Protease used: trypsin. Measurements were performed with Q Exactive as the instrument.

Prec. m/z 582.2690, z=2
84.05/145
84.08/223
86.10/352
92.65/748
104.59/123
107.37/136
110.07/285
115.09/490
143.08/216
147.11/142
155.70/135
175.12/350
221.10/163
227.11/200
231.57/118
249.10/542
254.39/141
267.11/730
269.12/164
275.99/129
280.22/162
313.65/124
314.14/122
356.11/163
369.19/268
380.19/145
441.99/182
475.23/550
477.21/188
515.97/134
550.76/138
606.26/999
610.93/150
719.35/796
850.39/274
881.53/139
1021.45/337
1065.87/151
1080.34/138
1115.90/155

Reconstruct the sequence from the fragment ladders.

The neutral mass of the precursor (m/z 582.2690, 2+) is 1162.523 Da.

Here is the y series, read from the C-terminus and starting from water plus a proton (19.018):
y1 175.12: +156.10 = R
y ion 475.23: +300.11 = a gap consistent with H + Y, or N + W
y ion 606.26: +131.03 = M
y ion 719.35: +113.09 = L/I
y ion 850.39: +131.04 = M
y ion 1021.45: +171.06 = a gap consistent with G + N
From: last y ion; to: whole peptide (MH+); difference: 142.08 = possibly A + A

b ladder (N-terminus first), start = proton (1.007):
b2 143.08: +142.07 = possibly A + A
b ion 314.14: +171.06 = a gap consistent with G + N

Result: <142.07><171.06>MLM<300.11>R, incomplete where a mass is shown. Any L could be I.

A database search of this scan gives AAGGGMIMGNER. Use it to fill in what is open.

AA weighs 142.074, for the gap of 142.07.
GGG weighs 171.064, for the gap of 171.06.
GNE weighs 300.107, for the gap of 300.11.
Total: 1162.522 Da calculated, 1162.523 Da from the precursor.

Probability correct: 0.99
Assignments:
y5+ 606.26
y6+ 719.35
y4+ 475.23
a2+ 115.09
imm L/I 86.10
y1+ 175.12
y10+ 1021.45
y7+ 850.39
b2+ 143.08
imm E-H2O 84.05
b5+ 314.14